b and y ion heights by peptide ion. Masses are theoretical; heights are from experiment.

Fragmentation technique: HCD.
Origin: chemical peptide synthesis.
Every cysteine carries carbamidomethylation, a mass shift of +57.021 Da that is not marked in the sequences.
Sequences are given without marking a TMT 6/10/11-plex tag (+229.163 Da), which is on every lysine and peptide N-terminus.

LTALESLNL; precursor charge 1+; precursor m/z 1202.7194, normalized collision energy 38
246.145|3 [y2]
343.254|56 [b1]
444.302|74 [b2]
515.339|100 [b3]
628.423|57 [b4]
757.466|69 [b5]
844.498|41 [b6]
957.582|5 [b7]
1071.625|5 [b8]

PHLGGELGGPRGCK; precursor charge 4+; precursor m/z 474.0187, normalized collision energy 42
232.645|28 [b2 2+]
289.187|5 [b3 2+]
317.697|10 [b4 2+]
327.223|7 [b1]
346.208|11 [b5 2+]
376.276|9 [y1]
410.729|9 [b6 2+]
423.745|4 [y5 2+]
452.255|5 [y6 2+]
464.282|100 [b2]
480.766|32 [y7 2+]
495.782|1 [b8 2+]
536.306|5 [y2]
537.308|27 [y8 2+]
577.366|3 [b3]
593.328|19 [y3]
601.829|4 [y9 2+]
630.340|13 [y10 2+]
634.387|2 [b4]
658.851|50 [y11 2+]
691.409|4 [b5]
715.393|7 [y12 2+]
820.451|4 [b6]

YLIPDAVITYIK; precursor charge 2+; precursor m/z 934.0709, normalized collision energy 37
376.276|30 [y1]
393.234|54 [b1]
489.360|16 [y2]
506.318|100 [b2]
619.402|64 [b3]
652.423|16 [y3]
753.471|23 [y4]
831.481|14 [b5]
866.555|13 [y5]
902.518|10 [b6]
965.623|5 [y6]
1001.587|9 [b7]
1036.660|12 [y7]
1114.671|4 [b8]
1151.687|3 [y8]
1215.719|2 [b9]
1248.740|41 [y9]
1361.824|5 [y10]
1474.908|3 [y11]
1491.866|1 [b11]

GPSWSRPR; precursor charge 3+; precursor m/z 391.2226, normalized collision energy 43
136.589|1 [y2 2+]
175.119|44 [y1]
258.156|4 [y4 2+]
272.172|45 [y2]
287.192|100 [b1]
384.244|7 [b2]
394.712|4 [y6 2+]
471.276|46 [b3]
499.274|13 [b7 2+]
515.305|7 [y4]
701.384|3 [y5]
788.416|5 [y6]

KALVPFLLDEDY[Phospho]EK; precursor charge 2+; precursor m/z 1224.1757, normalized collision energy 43
376.276|47 [y1]
505.318|12 [y2]
587.428|79 [b1]
614.415|7 [b7 2+]
658.465|84 [b2]
748.348|20 [y3]
771.549|100 [b3]
863.375|6 [y4]
870.618|48 [b4]
1107.444|3 [y6]
1114.739|5 [b6]
1227.823|3 [b7]
1577.734|2 [y10]

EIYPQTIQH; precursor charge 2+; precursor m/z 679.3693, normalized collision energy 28
156.077|100 [y1]
284.135|20 [y2]
359.213|9 [b1]
397.219|7 [y3]
472.297|11 [b2]
498.267|5 [y4]
635.360|92 [b3]
723.378|13 [y6]
860.472|33 [b5]
961.519|69 [b6]
1074.603|66 [b7]
1202.662|84 [b8]

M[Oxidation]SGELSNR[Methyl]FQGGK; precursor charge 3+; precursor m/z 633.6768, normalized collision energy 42
217.152|3 [y2 2+]
309.692|2 [y4 2+]
376.276|23 [y1]
377.206|7 [b1]
383.226|2 [y5 2+]
433.297|24 [y2]
468.285|5 [y6 2+]
490.319|100 [y3]
521.259|3 [b3]
525.306|14 [y7 2+]
567.792|2 [b8 2+]
568.822|7 [y8 2+]
618.377|55 [y4]
625.364|36 [y9 2+]
650.302|12 [b4]
689.886|5 [y10 2+]
718.396|72 [y11 2+]
761.912|51 [y12 2+]
763.386|8 [b5]
765.446|50 [y5]
850.418|3 [b6]
1523.747|15 [b12]

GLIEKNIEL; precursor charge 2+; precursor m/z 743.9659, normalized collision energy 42
287.192|61 [b1]
400.276|100 [b2]
500.334|22 [b5 2+]
513.360|52 [b3]
557.355|80 [b6 2+]
613.897|23 [b7 2+]
642.402|61 [b4]
678.419|20 [b8 2+]
845.529|27 [y5]
974.572|14 [y6]
1087.656|7 [y7]
1200.740|8 [y8]

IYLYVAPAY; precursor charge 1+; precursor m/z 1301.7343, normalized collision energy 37
253.118|1 [y2]
343.254|46 [b1]
350.171|4 [y3]
506.318|88 [b2]
619.402|100 [b3]
782.465|76 [b4]
881.533|21 [b5]
952.570|6 [b6]

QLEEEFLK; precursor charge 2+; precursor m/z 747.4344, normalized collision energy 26
358.229|100 [b1]
376.276|77 [y1]
471.313|46 [b2]
489.360|24 [y2]
600.355|45 [b3]
636.428|36 [y3]
729.398|28 [b4]
765.471|18 [y4]
858.441|28 [b5]
894.513|22 [y5]
1005.509|18 [b6]
1023.556|17 [y6]
1118.593|22 [b7]
1136.640|27 [y7]

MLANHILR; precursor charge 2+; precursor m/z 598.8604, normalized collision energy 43
175.119|53 [y1]
288.203|11 [y2]
361.211|29 [b1]
362.217|3 [y6 2+]
398.720|24 [b5 2+]
401.287|6 [y3]
474.295|17 [b2]
538.346|6 [y4]
545.332|29 [b3]
652.389|3 [y5]
659.375|100 [b4]
723.426|9 [y6]
796.434|21 [b5]
836.510|9 [y7]
909.518|2 [b6]